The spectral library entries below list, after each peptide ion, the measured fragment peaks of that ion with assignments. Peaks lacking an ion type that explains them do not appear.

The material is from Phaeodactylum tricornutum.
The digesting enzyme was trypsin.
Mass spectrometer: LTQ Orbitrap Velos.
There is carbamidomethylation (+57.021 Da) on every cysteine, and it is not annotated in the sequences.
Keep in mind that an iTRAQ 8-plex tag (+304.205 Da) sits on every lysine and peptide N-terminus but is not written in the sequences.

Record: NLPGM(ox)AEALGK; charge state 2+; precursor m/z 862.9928
302.116	5 "int PGM(ox)"
305.209	11 "intact tag"
391.258	10 "a1"
419.253	100 "b1"
451.317	11 "y1"
504.342	33 "a2"
508.337	22 "y2"
532.337	41 "b2"
621.418	9 "y3"
686.409	5 "b4"
692.459	11 "y4"
821.498	4 "y5"
892.535	4 "y6"
969.520	4 "b7-CH4SO"
1032.597	4 "y8-CH4SO"
1040.563	6 "b8-CH4SO"
1129.647	21 "y9-CH4SO"
How sure: high

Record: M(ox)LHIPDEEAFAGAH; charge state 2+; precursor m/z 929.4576
110.071	38 "imm H"
156.077	100 "y1"
213.087	7 "int PD"
223.155	4 "int LH-CO"
227.114	15 "y2"
251.150	5 "int LH"
284.135	21 "y3"
305.211	5 "intact tag"
342.129	11 "int PDE"
355.172	16 "y4"
452.245	17 "b1"
471.172	13 "int PDEE"
501.330	12 "b2-CH4SO"
502.241	7 "y5"
537.333	3 "a2"
542.208	14 "int PDEEA"
565.329	7 "b2"
573.278	4 "y6"
638.390	35 "b3-CH4SO"
643.323	6 "b8^2"
674.392	8 "a3"
678.842	4 "b9^2"
689.277	4 "int PDEEAF"
702.388	22 "b3"
751.473	21 "b4-CH4SO"
787.477	5 "a4"
815.469	12 "b4"
1043.443	10 "y10"
How sure: high

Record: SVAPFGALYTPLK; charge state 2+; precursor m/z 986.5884
136.076	12 "imm Y"
217.133	9 "int PF-CO"
245.129	8 "int PF"
302.151	18 "int PFG"
305.210	18 "intact tag"
364.248	7 "a1"
373.187	37 "int APFG"
392.242	100 "b1"
451.316	48 "y1"
463.315	32 "a2"
473.299	27 "b2-H2O"
486.271	18 "int PFGAL"
491.311	73 "b2"
534.351	17 "a3"
562.348	93 "b3"
564.399	8 "y2"
661.452	68 "y3"
762.501	14 "y4"
863.492	16 "b6"
906.537	8 "a7"
934.529	30 "b7"
1047.617	14 "b8"
How sure: high

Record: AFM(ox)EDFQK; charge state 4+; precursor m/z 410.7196
101.071	11 "imm Q"
102.055	5 "imm E"
227.067	5 "int ED-H2O"
245.077	9 "int ED"
277.085	9 "int M(ox)E"
295.111	7 "int FM(ox)"
305.210	21 "intact tag"
348.254	5 "a1"
376.247	77 "b1"
392.112	12 "int M(ox)ED"
451.316	100 "y1"
495.320	7 "a2"
523.317	61 "b2"
539.179	15 "int FM(ox)ED"
562.347	36 "y2-NH3"
579.374	12 "y2"
670.351	16 "b3"
850.422	8 "b5-CH4SO"
914.422	20 "b5"
How sure: high